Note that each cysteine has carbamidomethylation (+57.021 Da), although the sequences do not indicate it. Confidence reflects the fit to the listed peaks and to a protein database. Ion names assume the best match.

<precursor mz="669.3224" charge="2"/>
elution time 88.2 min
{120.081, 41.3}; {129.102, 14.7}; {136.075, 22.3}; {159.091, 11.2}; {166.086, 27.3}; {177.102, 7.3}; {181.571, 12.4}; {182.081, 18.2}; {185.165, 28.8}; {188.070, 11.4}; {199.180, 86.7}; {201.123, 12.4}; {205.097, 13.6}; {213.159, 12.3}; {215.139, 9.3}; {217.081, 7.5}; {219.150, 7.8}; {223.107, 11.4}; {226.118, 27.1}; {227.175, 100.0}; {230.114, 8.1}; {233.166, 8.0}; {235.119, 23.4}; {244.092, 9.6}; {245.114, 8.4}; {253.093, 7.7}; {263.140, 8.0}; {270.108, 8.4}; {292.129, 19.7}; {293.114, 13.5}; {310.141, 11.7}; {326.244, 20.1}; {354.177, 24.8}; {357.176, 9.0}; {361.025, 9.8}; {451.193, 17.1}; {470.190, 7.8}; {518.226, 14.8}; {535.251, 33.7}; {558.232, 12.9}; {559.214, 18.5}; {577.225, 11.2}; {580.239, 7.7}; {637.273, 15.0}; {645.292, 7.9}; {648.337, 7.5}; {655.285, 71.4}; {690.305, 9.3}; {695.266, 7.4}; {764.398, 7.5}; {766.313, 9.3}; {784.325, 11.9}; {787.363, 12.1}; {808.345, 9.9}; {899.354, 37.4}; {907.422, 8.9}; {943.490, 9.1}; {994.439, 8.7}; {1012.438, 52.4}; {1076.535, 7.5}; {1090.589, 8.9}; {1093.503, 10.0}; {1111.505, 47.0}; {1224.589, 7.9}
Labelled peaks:
* 182.081 = y1 +Y
* 310.141 = y2 +Q
* 535.251 = y4 +PQ
* 648.337 = y5 +L
* 577.225 = b5
* 690.305 = b6 +I
* 292.129 = y2-H2O
* 293.114 = y2-NH3
* 518.226 = y4-NH3
* 559.214 = b5-H2O
* 120.081 = F immonium
* 136.075 = Y immonium
Assignment: EGFNEILPQQY
Confidence: high, 99%
Modifications: none
Intensity explained: 19%
Bond coverage: 5 of 10
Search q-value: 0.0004
From protein: E3 ubiquitin-protein ligase Itchy homolog (ITCH, Q96J02)
Location: 759-769
Taxon: Homo sapiens
Observed mass: 1336.630 Da
Order not fixed by the main ion series: E1-E5, P8-Q9

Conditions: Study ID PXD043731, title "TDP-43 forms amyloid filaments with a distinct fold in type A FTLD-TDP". The biological source of the sample is Homo sapiens. Enzymatic digestion was performed using chymotrypsin. The fragmentation method was HCD, and the measurements were made on Orbitrap Eclipse.